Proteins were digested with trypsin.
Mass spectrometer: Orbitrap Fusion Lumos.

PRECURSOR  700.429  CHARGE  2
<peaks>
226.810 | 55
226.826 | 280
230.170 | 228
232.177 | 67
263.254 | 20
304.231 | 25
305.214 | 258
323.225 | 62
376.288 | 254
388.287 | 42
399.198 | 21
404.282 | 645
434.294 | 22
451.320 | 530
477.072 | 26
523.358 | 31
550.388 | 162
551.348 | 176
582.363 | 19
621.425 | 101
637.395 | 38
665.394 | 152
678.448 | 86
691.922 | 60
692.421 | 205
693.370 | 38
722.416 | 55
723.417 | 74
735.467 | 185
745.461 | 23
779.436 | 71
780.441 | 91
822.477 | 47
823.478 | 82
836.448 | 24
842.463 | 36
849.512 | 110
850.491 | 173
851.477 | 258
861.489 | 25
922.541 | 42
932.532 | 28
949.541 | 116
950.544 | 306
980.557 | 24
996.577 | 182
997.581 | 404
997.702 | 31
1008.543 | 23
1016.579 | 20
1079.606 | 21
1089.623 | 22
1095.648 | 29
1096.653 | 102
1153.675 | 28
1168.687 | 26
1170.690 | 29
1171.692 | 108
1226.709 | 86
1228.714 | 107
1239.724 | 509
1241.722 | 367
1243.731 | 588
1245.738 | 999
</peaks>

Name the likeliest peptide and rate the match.
[TMTpro]-VFNGGAVK[TMTpro]
How sure: 99%

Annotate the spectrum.
b1+ at 404.282 | y1+ at 451.320 | tag ion at 305.214 | a1+ at 376.288 | y5+ at 735.467 | y7+ at 996.577 | b2+ at 551.348 | y2+ at 550.388 | b3+ at 665.394 | b7+ at 949.541 | y6+ at 849.512 | y3+ at 621.425 | y4+ at 678.448 | b5+ at 779.436 | precursor-NH3++ at 691.922 | b4+ at 722.416 | a3+ at 637.395 | a2+ at 523.358 | y1-NH3+ at 434.294

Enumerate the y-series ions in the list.
y1, y2, y3, y4, y5, y6 and y7.

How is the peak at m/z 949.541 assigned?
m/z 949.541 is b7+: the first 7 residues (VFNGGAV), charge 1+.

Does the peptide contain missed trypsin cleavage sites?
It has none.

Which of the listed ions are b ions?
b1, b2, b3, b4, b5 and b7.